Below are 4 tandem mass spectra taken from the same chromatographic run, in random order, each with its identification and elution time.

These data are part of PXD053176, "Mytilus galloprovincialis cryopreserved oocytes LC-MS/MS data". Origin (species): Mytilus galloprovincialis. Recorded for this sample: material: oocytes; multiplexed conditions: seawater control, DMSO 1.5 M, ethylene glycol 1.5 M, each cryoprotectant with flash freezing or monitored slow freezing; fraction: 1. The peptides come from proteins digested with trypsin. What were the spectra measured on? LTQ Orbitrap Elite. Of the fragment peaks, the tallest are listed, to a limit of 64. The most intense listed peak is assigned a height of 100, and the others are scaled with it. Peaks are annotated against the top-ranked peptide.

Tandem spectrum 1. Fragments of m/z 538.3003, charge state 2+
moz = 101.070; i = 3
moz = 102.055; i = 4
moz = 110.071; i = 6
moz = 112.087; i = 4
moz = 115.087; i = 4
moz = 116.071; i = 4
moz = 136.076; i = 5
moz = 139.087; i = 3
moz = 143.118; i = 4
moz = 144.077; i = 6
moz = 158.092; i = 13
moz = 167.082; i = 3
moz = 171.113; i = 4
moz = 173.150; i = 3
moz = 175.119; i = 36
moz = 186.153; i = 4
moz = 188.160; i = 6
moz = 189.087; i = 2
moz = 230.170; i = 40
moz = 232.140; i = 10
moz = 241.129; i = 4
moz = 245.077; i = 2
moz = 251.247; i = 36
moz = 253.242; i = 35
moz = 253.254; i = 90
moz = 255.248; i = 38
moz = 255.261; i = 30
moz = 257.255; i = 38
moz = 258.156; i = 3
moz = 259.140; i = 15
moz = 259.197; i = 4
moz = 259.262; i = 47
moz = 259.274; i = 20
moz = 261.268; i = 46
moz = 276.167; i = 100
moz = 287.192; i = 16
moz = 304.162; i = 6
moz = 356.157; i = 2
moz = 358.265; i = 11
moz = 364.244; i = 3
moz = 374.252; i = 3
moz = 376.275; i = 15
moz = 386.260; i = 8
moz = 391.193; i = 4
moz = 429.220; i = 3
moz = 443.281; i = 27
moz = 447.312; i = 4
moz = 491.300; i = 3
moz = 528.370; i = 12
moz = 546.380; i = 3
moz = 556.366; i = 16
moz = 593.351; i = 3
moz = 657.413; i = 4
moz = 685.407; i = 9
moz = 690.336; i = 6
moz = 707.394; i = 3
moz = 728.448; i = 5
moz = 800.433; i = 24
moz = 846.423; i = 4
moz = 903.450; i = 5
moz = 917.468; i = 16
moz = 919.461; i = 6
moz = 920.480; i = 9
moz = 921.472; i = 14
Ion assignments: y1 at 175.119 | y2 at 276.167 | y3 at 391.193 | y6 at 690.336 | b1 at 287.192 | b2 at 386.260 | b3 at 443.281 | b4 at 556.366 | b5 at 685.407 | b6 at 800.433 | y1-NH3 at 158.092 | y2-H2O at 258.156 | y2-NH3 at 259.140 | a1 at 259.197 | a2 at 358.265 | a4 at 528.370 | a5 at 657.413 | Imm-E at 102.055 | Imm-R-NH3 at 112.087 | tag ion at 230.170
Top candidate: [+229.1629]-GVGIEDTR
Assignment confidence: 99%
Recorded at 68.1 min

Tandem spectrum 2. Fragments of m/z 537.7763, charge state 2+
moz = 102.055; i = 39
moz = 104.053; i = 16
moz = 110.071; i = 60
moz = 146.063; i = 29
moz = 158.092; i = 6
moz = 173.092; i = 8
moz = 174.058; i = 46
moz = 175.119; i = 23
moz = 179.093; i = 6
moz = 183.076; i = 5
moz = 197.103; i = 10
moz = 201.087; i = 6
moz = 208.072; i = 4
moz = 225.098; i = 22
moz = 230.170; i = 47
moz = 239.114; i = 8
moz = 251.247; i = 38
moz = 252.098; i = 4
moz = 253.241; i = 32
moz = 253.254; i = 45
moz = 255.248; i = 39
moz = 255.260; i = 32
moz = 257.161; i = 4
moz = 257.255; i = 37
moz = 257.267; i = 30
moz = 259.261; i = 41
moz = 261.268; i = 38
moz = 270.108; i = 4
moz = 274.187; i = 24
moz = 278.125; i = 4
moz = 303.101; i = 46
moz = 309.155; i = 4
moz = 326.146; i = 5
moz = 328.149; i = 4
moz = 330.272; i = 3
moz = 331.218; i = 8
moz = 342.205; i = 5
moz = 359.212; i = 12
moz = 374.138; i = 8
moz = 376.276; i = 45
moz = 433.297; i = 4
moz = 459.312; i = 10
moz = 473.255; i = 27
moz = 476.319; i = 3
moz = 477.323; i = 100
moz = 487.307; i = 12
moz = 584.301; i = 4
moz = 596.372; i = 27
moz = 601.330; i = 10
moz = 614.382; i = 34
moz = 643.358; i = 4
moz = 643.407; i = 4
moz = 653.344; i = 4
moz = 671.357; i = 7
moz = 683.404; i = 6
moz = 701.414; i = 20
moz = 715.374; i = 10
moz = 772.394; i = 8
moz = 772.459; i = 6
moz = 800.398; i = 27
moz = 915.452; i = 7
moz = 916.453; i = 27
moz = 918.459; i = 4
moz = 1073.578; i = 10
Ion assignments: y1 at 376.276 | y2 at 477.323 | y3 at 614.382 | y4 at 701.414 | b1 at 174.058 | b2 at 303.101 | b3 at 374.138 | y2-H2O at 459.312 | y3-H2O at 596.372 | y4-H2O at 683.404 | y4-H2O²⁺ at 342.205 | a1 at 146.063 | internal SHT at 326.146 | Imm-E at 102.055 | Imm-M at 104.053 | Imm-H at 110.071 | tag ion at 230.170
Top candidate: [+42.0106]-MEASHTK[+229.1629]
Assignment confidence: 99%
Recorded at 52.8 min

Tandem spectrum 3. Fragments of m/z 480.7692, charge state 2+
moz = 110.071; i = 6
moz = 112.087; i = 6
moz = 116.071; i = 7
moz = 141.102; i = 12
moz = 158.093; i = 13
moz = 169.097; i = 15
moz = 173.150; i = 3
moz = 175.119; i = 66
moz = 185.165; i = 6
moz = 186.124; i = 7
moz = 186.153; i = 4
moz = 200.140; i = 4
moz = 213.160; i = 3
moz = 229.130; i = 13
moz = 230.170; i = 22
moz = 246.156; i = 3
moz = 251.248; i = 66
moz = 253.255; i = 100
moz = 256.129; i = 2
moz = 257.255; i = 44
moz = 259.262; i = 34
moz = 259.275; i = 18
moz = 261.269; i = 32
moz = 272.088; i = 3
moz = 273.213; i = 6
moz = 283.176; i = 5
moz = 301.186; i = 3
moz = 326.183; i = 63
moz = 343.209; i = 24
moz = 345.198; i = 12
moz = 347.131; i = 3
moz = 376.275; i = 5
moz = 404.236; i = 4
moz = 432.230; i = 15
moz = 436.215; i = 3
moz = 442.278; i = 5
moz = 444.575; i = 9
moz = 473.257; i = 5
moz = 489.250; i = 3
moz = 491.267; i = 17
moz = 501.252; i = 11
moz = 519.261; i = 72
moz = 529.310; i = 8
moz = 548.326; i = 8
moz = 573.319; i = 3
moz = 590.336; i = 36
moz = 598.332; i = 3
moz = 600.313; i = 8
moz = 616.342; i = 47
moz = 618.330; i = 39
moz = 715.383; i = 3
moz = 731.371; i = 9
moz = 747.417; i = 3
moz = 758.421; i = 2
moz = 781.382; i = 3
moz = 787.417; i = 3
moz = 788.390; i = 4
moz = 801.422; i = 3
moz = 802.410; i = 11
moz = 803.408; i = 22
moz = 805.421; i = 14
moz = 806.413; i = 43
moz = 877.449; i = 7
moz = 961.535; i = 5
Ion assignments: y1 at 175.119 | y2 at 246.156 | y3 at 343.209 | y4 at 442.278 | y5 at 529.310 | y6 at 616.342 | b1 at 345.198 | b2 at 432.230 | b3 at 519.261 | b4 at 618.330 | b5 at 715.383 | y1-NH3 at 158.093 | y2-NH3 at 229.130 | y3-NH3 at 326.183 | y6-H2O at 598.332 | b3-H2O at 501.252 | a2 at 404.236 | a3 at 491.267 | a4 at 590.336 | internal PA-CO at 141.102 | internal PA at 169.097 | Imm-R-NH3 at 112.087 | tag ion at 230.170
Top candidate: [+229.1629]-DSSVPAR
Assignment confidence: 99%
Recorded at 44.2 min

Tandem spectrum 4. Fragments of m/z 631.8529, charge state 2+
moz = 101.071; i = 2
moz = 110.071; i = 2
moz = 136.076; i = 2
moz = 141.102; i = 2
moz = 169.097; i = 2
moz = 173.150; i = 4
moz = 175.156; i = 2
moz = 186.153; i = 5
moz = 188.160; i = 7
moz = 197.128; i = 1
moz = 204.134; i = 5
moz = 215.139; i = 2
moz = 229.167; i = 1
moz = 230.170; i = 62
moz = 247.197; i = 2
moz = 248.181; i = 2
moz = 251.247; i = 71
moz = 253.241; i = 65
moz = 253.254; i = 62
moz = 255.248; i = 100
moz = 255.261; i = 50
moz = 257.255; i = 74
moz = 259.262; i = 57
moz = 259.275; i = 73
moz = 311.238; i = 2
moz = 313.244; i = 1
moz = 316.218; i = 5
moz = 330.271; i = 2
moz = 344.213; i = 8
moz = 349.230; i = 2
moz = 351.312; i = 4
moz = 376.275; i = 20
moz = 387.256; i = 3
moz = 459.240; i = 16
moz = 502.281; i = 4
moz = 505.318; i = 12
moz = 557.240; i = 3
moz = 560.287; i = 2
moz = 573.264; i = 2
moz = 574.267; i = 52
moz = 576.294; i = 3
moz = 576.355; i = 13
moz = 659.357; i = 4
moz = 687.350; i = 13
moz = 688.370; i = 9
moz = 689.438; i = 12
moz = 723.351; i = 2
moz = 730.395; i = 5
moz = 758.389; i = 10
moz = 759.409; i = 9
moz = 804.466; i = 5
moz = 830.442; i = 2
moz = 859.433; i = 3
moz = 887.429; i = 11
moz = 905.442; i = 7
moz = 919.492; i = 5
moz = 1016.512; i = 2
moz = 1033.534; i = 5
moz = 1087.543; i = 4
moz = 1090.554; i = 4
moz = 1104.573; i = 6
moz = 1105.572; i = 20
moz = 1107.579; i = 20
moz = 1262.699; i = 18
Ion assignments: y1 at 376.275 | y2 at 505.318 | y3 at 576.355 | y4 at 689.438 | y5 at 804.466 | y6 at 919.492 | b1 at 344.213 | b2 at 459.240 | b3 at 574.267 | b4 at 687.350 | b5 at 758.389 | b6 at 887.429 | b3-NH3 at 557.240 | a1 at 316.218 | a4 at 659.357 | a5 at 730.395 | a6 at 859.433 | precursor at 1262.699 | tag ion at 230.170
Top candidate: [+229.1629]-NDDLAEK[+229.1629]
Assignment confidence: 99%
Recorded at 73.5 min